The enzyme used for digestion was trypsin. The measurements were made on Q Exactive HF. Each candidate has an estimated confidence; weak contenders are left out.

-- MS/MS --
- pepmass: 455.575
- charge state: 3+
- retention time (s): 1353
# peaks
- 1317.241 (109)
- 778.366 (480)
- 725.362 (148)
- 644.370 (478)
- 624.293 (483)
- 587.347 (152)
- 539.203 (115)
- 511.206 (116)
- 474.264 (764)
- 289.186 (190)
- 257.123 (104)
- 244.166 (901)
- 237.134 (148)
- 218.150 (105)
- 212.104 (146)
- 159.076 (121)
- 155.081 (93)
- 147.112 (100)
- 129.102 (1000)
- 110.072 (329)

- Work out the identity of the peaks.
  Imm-H (110.072), y1-H2O (129.102), y1 (147.112), GP internal (155.081), GGP internal (212.104), y2 (218.150), VH internal (237.134), GQA internal (257.123), y3 (289.186), y5 (474.264), y6 (587.347), b6 (624.293), y7 (644.370), b8 (778.366)

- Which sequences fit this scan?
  {"IVHC(+57.02)GGPGLGQAAK": "confident"}

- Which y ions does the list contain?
  y1, y2, y3, y5, y6 and y7.

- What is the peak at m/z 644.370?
  m/z 644.370 corresponds to y7, i.e. the last 7 residues (GLGQAAK), charge 1+.

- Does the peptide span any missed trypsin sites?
  It has none.